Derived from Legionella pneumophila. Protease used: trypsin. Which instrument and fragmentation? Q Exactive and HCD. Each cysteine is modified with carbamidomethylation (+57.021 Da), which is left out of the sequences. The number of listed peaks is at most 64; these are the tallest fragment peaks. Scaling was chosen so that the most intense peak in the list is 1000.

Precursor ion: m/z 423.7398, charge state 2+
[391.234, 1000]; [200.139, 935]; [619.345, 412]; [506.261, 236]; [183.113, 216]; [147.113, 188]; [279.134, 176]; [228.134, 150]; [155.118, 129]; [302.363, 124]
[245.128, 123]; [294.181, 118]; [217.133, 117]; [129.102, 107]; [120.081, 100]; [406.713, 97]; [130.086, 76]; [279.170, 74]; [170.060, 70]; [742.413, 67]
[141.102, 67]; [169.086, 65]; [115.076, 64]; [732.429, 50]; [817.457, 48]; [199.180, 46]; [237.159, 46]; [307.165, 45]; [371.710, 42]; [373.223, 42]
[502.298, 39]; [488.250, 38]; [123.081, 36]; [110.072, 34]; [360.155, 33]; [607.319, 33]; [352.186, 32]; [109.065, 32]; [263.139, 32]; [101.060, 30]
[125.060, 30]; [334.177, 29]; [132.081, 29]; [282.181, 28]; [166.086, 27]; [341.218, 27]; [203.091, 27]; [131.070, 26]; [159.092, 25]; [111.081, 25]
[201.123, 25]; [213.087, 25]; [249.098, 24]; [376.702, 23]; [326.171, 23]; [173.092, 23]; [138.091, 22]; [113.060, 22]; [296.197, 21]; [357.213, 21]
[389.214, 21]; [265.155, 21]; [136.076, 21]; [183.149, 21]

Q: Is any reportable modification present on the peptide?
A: No modifications to list.

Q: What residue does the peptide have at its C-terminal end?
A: Lysine [K].

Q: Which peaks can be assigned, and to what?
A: imm F = 120.081, y1-H2O = 129.102, y1-NH3 = 130.086, y1 = 147.113, a2 = 200.139, int. DP = 213.087, int. PF-CO = 217.133, b2 = 228.134, int. PF = 245.128, y2 = 294.181, int. LDP = 326.171, b3 = 341.218, int. DPF = 360.155, y3-H2O = 373.223, y3 = 391.234, y4-H2O = 488.250, y4 = 506.261, y5 = 619.345, y6 = 732.429

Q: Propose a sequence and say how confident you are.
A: NLLDPFK
Est. probability: 0.99
Next best: n/a